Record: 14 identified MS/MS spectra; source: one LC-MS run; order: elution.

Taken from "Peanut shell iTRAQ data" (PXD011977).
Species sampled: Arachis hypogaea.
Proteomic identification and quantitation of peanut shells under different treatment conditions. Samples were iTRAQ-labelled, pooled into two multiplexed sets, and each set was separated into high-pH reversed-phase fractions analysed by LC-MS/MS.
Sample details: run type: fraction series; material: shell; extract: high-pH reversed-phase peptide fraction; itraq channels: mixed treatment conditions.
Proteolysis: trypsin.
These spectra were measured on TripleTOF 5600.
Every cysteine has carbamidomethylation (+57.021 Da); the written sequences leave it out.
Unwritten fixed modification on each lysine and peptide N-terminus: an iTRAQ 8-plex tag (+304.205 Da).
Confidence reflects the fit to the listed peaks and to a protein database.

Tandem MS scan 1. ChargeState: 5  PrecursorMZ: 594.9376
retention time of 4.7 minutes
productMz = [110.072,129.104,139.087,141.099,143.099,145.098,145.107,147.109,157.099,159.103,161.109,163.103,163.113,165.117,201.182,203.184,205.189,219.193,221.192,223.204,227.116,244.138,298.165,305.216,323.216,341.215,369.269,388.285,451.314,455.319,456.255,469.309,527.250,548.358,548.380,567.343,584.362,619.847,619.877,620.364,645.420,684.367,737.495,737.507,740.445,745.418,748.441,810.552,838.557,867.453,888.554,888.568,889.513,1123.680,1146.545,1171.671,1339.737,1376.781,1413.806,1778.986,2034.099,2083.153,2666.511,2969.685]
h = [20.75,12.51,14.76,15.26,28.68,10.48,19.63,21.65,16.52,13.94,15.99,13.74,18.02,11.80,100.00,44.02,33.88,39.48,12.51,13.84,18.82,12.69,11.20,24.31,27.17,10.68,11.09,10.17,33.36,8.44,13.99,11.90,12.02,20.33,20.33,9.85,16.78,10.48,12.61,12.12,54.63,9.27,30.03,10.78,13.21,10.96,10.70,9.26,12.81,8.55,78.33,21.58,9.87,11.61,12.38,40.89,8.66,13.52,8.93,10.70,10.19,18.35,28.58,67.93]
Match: KTVGEDEKPADSRPPK (confidence 99%)
Calculated mass: 2969.7221 Da
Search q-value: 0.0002
Source protein: HP domain-containing protein (Ahy_A04g020442, A0A445DHP5)
Measured neutral mass: 2969.652 Da
Stretches of unproven order: G4-E5, D6-K8, P9-D11, S12-R13
Annotated peaks:
* 888.554 = y5+
* 645.420 = y3+
* 1171.671 = y8+
* 451.314 = y1+
* 323.216 = y3++
* 548.380 = y2+
* 2083.153 = b11+
* 838.557 = b2+
* 469.309 = b3++
* 1123.680 = b5+
* 745.418 = y15+++
* 737.507 = b1+
* 2034.099 = y13+
* 810.552 = a2+

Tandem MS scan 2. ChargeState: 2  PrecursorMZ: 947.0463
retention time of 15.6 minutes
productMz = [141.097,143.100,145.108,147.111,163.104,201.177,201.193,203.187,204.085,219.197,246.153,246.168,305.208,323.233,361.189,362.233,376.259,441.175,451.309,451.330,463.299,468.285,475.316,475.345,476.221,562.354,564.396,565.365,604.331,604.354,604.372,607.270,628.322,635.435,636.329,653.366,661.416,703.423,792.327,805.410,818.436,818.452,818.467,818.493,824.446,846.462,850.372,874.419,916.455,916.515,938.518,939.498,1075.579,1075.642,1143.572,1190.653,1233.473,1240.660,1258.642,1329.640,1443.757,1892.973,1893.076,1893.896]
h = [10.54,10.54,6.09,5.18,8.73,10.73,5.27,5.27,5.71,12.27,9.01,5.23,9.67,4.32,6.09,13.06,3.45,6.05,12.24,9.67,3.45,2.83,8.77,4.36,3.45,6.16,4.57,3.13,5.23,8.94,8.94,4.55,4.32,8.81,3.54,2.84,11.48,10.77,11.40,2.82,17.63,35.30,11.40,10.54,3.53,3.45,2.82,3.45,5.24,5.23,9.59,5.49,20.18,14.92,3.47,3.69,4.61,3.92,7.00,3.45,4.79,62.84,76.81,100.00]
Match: GLEVDPNNDALK (confidence 99%)
Calculated mass: 1892.0465 Da
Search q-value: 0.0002
Source protein: STI1 domain-containing protein (Ahy_A01g002740, A0A445ER99)
Measured neutral mass: 1892.078 Da
Stretches of unproven order: P6-N8
Annotated peaks:
* 818.452 = b5+
* 1075.579 = y7+
* 362.233 = b1+
* 451.309 = y1+
* 703.423 = b4+
* 305.208 = intact tag
* 938.518 = prec-NH3++
* 604.354 = b3+
* 635.435 = y3+
* 475.316 = b2+
* 564.396 = y2+
* 1143.572 = b8+
* 1329.640 = b10+

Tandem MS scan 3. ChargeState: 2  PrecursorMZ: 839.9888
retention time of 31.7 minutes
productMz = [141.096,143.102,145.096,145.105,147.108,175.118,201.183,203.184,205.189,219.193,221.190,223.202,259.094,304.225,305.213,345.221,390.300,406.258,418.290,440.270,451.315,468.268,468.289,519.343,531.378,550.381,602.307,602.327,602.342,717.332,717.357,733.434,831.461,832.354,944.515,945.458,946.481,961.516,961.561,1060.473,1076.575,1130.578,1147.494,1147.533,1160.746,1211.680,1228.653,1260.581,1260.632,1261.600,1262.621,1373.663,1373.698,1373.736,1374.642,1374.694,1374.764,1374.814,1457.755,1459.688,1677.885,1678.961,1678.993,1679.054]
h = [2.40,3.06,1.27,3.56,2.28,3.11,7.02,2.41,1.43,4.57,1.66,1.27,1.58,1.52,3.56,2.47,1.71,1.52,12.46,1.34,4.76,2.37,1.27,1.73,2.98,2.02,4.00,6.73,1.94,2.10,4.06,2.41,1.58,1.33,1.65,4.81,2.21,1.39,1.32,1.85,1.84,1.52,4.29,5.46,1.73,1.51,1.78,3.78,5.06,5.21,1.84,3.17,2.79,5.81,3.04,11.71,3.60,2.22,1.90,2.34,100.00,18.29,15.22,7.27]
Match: YSEFLNAVK (confidence 90%)
Calculated mass: 1677.9551 Da
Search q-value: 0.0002
Source protein: AAA+ ATPase domain-containing protein (Ahy_A06g026164, A0A445CJM5)
Measured neutral mass: 1677.963 Da
Stretches of unproven order: S2-L5, N6-A7
Annotated peaks:
* 451.315 = y1+
* 468.268 = b1+
* 550.381 = y2+
* 1228.653 = b8+
* 944.515 = b5+
* 831.461 = prec-NH3++
* 1211.680 = y8+
* 440.270 = a1+
Probably co-isolated: LLSDIDDQEGLR/2 at m/z 839.46, with y1+ 175.118, y3+ 345.221, b2+ 531.378, b4+ 733.434, y8+ 945.458, b7+ 1076.575

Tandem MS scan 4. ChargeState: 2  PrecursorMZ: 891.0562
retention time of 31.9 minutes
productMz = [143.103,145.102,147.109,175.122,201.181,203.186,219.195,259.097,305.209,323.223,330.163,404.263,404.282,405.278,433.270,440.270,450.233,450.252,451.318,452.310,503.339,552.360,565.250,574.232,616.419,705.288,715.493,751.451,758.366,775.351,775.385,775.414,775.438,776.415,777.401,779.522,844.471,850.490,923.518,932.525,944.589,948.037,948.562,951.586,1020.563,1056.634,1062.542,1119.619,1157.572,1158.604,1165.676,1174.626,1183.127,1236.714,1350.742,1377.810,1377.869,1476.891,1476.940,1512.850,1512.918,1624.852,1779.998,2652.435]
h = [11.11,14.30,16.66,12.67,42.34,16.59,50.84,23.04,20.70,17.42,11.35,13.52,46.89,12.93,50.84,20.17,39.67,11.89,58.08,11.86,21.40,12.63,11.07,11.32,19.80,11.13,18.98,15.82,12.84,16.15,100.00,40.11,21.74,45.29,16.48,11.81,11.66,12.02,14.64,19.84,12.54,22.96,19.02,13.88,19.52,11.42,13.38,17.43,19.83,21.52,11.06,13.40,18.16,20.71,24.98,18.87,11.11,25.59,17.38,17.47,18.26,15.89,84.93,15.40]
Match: VVLVDSLATQK (confidence 90%)
Calculated mass: 1780.0920 Da
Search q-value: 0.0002
Measured neutral mass: 1780.098 Da
Stretches of unproven order: V2-L3, S6-L7, A8-Q10
Annotated peaks:
* 451.318 = y1+
* 404.282 = b1+
* 715.493 = b4+
* 1377.810 = y10+
* 751.451 = y4+
* 951.586 = y6+
* 1165.676 = y8+

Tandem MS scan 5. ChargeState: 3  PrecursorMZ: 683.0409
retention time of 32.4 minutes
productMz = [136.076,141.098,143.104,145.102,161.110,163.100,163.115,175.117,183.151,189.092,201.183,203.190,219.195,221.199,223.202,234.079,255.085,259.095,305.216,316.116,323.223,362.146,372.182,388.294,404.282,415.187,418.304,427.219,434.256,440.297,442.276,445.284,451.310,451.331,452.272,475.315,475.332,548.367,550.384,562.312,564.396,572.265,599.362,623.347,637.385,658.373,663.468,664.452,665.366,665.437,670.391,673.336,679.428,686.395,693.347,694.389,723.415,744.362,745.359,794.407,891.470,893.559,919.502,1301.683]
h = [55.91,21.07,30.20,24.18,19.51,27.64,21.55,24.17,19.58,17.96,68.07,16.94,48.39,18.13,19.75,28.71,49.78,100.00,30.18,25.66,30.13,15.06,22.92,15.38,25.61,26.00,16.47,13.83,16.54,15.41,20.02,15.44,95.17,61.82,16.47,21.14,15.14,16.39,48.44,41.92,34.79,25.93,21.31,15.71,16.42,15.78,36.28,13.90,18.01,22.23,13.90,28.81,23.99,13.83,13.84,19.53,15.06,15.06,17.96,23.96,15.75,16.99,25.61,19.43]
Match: VAILTVSDTVATGAGPDR (confidence 90%)
Calculated mass: 2046.1264 Da
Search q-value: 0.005
Measured neutral mass: 2046.101 Da
Stretches of unproven order: I3-V10, T12-D17
Annotated peaks:
* 673.336 = y7+
* 404.282 = b1+
* 175.117 = y1+
* 475.315 = b2+
* 744.362 = y8+

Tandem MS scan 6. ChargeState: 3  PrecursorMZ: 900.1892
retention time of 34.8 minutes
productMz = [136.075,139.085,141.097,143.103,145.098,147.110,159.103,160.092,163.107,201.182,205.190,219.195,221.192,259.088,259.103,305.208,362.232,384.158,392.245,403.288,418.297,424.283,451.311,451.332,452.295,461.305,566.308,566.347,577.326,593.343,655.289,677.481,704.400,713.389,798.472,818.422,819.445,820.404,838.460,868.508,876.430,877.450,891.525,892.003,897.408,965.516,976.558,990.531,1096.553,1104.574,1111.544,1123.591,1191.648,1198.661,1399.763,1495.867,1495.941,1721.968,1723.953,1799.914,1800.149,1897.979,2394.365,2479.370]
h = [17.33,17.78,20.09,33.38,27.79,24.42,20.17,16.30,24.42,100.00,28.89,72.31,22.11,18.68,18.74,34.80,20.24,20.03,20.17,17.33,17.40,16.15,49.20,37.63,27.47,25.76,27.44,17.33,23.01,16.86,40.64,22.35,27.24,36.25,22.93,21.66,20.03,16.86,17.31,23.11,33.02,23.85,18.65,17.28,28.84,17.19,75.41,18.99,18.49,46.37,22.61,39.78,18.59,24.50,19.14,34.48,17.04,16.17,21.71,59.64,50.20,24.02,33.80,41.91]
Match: FNFYLDVSKPEEGLK (confidence 90%)
Calculated mass: 2697.5146 Da
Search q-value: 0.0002
Measured neutral mass: 2697.546 Da
Stretches of unproven order: F1-F3, Y4-D6, S8-K9, P10-L14
Annotated peaks:
* 976.558 = y6+
* 451.311 = y1+
* 1104.574 = b6+
* 713.389 = b3+
* 1495.867 = y8+
* 136.075 = imm. Y
* 424.283 = a1+

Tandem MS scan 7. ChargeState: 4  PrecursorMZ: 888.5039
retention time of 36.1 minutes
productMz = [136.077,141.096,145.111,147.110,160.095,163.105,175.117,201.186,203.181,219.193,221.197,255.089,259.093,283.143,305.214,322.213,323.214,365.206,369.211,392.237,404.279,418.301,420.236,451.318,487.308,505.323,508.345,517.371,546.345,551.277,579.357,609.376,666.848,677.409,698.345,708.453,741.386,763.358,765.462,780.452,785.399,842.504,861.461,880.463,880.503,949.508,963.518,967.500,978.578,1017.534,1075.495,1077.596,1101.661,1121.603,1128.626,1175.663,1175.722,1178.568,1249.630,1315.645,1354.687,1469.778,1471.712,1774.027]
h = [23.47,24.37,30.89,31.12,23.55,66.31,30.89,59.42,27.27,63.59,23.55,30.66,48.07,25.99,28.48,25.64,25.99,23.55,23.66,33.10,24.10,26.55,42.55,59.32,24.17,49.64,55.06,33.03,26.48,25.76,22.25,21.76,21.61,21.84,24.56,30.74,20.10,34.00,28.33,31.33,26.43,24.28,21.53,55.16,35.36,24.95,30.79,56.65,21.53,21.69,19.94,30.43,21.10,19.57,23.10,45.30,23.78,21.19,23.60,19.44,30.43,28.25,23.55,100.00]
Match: SLPYDSPGQTFVAFEKPEGLATVGK (confidence 90%)
Calculated mass: 3549.9487 Da
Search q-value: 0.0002
Measured neutral mass: 3549.986 Da
Stretches of unproven order: P3-D5, P7-Q9, T10-A21, T22-V23
Annotated peaks:
* 451.318 = y1+
* 967.500 = b6+
* 880.463 = b5+
* 508.345 = y2+
* 505.323 = b2+
* 392.237 = b1+
* 780.452 = int(AFEK)
* 708.453 = y4+
* 949.508 = b6-H2O+
* 1249.630 = b9+
* 136.077 = imm. Y
* 579.357 = y9-H2O++

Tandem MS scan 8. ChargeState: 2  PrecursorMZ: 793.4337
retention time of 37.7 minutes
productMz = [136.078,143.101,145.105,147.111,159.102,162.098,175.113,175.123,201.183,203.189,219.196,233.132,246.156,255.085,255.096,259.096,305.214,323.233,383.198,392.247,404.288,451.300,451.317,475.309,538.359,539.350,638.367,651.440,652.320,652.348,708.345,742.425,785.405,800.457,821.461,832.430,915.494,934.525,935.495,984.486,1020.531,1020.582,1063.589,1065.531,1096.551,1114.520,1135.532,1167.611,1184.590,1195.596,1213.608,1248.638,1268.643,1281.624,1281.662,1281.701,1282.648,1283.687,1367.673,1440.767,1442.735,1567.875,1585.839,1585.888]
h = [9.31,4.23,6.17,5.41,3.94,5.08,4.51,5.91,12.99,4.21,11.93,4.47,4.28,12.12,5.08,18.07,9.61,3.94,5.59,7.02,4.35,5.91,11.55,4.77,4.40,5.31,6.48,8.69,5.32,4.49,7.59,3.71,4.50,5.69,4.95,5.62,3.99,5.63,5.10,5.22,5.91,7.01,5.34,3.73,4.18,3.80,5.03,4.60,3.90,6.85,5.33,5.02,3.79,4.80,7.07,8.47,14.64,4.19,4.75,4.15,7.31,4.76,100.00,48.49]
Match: SMELLGEIYAR (confidence 90%)
Calculated mass: 1584.8488 Da
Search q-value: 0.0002
Measured neutral mass: 1584.853 Da
Stretches of unproven order: L5-Y9, A10-R11
Annotated peaks:
* 305.214 = intact tag
* 136.078 = imm. Y
* 392.247 = b1+
* 934.525 = y8+
* 1063.589 = y9+
* 652.320 = b3+
* 821.461 = y7+
* 246.156 = y2+

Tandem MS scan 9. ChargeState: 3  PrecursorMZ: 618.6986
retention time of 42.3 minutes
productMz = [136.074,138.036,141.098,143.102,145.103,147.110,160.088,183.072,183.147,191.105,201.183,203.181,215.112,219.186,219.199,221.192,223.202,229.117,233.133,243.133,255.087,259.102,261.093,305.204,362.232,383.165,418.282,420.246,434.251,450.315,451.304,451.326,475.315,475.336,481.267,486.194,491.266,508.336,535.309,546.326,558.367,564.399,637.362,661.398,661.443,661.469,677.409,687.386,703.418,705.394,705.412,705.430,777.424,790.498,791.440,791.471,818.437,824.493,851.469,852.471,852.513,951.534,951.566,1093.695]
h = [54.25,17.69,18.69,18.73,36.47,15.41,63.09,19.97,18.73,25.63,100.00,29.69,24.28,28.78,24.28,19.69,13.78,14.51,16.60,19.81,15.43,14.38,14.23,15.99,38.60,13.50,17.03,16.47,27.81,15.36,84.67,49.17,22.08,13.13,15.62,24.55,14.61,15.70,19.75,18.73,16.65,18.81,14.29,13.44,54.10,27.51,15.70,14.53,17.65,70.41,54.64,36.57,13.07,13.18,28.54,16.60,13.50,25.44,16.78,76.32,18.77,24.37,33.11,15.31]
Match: GLTEFVLEPLK (confidence 99%)
Calculated mass: 1853.1124 Da
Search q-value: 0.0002
Measured neutral mass: 1853.074 Da
Stretches of unproven order: T3-E4
Annotated peaks:
* 852.471 = b5+
* 705.412 = b4+
* 661.443 = y3+
* 451.326 = y1+
* 362.232 = b1+
* 951.534 = b6+
* 475.315 = b2+
* 564.399 = y2+
* 677.409 = a4+
* 687.386 = b4-H2O+
* 790.498 = y4+

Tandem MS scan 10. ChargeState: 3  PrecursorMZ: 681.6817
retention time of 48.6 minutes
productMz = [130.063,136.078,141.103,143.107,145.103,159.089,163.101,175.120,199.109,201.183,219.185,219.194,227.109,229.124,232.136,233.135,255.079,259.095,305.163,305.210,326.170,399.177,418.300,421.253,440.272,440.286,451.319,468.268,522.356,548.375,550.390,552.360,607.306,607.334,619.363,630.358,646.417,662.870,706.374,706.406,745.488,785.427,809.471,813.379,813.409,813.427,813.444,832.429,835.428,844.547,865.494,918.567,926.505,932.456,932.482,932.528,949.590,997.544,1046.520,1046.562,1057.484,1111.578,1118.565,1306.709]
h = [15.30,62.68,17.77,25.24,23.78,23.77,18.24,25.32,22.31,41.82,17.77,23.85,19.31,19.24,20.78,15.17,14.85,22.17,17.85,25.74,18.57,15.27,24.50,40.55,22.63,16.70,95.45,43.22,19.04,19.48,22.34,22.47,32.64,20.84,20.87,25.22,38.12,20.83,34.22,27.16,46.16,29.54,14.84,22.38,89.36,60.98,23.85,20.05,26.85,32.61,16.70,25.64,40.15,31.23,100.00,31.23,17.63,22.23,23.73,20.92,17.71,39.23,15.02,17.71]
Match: YVDMIANPEVADVFR (confidence 99%)
Calculated mass: 2042.0450 Da
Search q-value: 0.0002
Measured neutral mass: 2042.023 Da
Stretches of unproven order: V2-M4, E9-D12, V13-F14
Annotated peaks:
* 932.482 = y8+
* 813.409 = b4+
* 136.078 = imm. Y
* 468.268 = b1+
* 421.253 = y3+
* 926.505 = b5+
* 1111.578 = b7+
* 607.306 = y11-NH3++
* 835.428 = y7+
* 305.210 = intact tag
* 175.120 = y1+
* 1046.520 = y9+
* 997.544 = b6+
* 326.170 = int(PEV)
* 305.163 = y2-NH3+
* 440.286 = a1+

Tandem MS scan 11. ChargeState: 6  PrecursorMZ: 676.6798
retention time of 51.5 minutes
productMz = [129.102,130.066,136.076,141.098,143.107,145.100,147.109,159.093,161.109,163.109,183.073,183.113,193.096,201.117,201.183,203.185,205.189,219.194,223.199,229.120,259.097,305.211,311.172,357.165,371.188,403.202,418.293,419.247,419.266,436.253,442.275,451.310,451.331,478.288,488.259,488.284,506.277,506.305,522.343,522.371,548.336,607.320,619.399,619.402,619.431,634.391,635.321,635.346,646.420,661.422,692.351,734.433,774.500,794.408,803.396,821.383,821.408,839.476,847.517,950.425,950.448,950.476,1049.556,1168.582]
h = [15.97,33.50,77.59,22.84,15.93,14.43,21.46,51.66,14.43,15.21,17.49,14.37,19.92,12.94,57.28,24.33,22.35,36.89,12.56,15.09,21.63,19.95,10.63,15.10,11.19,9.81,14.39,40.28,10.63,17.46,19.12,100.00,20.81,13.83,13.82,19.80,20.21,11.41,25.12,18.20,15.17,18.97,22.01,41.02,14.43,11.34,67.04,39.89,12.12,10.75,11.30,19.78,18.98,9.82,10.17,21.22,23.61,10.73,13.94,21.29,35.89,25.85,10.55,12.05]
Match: NSEWEVGYNAMTDKYENLVEAGVIDPAK (confidence 90%)
Calculated mass: 4054.0762 Da
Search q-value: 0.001
Source protein: RuBisCO large subunit-binding protein subunit alpha (Ahy_A03g016918, A0A445E4X3)
Measured neutral mass: 4054.035 Da
Stretches of unproven order: N1-E3, V6-V23, P26-A27
Annotated peaks:
* 451.310 = y1+
* 136.076 = imm. Y
* 635.321 = b3+
* 159.093 = imm. W
* 619.402 = y3+
* 950.448 = b5+
* 821.408 = b4+
* 305.211 = intact tag
* 734.433 = y4+
* 847.517 = y5+
* 478.288 = a2+
* 803.396 = b4-H2O+

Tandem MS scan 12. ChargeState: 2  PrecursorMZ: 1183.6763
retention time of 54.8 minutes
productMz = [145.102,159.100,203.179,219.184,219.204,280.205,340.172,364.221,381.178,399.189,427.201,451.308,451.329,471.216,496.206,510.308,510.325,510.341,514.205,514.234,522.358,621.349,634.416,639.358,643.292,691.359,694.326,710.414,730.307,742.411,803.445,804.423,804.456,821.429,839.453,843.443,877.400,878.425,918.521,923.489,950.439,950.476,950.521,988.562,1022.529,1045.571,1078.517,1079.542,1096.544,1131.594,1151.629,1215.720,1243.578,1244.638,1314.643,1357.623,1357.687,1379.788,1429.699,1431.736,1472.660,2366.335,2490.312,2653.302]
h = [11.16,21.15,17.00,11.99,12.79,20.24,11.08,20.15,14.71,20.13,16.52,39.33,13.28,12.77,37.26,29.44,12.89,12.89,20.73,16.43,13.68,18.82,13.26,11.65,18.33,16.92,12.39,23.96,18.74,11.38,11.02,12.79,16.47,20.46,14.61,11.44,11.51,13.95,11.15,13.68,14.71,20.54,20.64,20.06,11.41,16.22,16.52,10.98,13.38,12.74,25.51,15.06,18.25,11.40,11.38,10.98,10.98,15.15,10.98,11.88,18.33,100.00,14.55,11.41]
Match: GEEALLAGAVGMVLANDK (confidence 90%)
Calculated mass: 2365.3137 Da
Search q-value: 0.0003
Measured neutral mass: 2365.338 Da
Stretches of unproven order: G1-A4, L6-A7, A9-V10, G11-K18
Annotated peaks:
* 2366.335 = prec+
* 1151.629 = y8+
* 988.562 = b7+
* 691.359 = b4+
* 804.456 = b5+
* 1045.571 = b8+

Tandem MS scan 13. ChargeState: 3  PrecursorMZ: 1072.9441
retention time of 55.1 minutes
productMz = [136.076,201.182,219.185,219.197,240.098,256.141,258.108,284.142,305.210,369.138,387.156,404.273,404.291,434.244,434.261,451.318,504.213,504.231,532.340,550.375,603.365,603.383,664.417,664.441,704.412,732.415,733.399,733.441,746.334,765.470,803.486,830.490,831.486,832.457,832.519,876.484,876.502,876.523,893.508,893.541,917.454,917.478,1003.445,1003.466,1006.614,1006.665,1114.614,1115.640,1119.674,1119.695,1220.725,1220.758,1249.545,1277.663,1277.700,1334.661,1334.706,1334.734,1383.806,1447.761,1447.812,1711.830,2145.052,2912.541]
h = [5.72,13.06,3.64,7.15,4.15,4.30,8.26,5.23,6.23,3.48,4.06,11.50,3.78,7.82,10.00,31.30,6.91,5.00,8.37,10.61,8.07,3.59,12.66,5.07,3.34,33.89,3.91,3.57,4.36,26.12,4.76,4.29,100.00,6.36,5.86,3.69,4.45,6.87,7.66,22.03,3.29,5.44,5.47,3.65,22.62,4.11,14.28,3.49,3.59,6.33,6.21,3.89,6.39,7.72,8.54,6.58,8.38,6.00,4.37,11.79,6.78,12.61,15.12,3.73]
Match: VQAEVPWYGIEQEYTLLQTNVK (confidence 99%)
Calculated mass: 3215.7328 Da
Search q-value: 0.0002
Measured neutral mass: 3215.810 Da
Stretches of unproven order: P6-W7, E11-E13, N20-V21
Annotated peaks:
* 831.486 = b5+
* 732.415 = b4+
* 451.318 = y1+
* 765.470 = y4+
* 1006.614 = y6+
* 893.541 = y5+
* 1114.614 = b7+
* 404.273 = b1+
* 1277.700 = b8+
* 1334.706 = b9+
* 532.340 = b2+
* 258.108 = int(EQ)
* 1447.812 = b10+
* 1119.695 = y7+
* 305.210 = intact tag
* 136.076 = imm. Y
* 284.142 = int(PW)
* 664.441 = y3+
* 876.502 = y5-NH3+
* 1383.806 = y9+
* 240.098 = int(EQ-H2O)
* 1220.758 = y8+
* 876.484 = y12-H2O++
* 603.383 = b3+

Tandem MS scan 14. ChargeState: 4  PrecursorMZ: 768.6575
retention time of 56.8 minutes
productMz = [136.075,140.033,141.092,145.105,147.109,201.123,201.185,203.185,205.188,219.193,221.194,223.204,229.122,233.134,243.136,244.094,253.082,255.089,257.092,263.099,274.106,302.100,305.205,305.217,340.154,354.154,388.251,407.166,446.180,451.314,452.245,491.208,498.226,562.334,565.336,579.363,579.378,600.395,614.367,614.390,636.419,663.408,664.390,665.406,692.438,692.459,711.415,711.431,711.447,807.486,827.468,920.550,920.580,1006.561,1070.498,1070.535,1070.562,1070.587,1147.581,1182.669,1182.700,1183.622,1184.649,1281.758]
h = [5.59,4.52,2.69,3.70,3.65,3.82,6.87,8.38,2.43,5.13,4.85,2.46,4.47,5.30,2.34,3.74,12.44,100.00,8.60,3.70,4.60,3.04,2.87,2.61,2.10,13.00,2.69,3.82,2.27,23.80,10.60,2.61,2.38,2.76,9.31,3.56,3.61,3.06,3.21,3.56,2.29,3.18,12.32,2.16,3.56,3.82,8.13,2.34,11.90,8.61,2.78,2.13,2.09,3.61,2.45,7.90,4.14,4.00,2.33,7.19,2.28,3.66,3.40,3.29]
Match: M(ox)LVYQDLLTGDELLSDSFPYK (confidence 99%)
Calculated mass: 3070.6034 Da
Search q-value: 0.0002
Measured neutral mass: 3070.601 Da
Stretches of unproven order: Q5-D6, L8-L14, S15-F18
Annotated peaks:
* 451.314 = y1+
* 664.390 = b3+
* 452.245 = b1+
* 565.336 = b2+
* 136.075 = imm. Y
* 1070.562 = b6+
* 1183.622 = b7+
* 614.390 = y2+
* 600.395 = b3-CH4SO+
* 827.468 = b4+
* 711.431 = y3+
* 1147.581 = y7+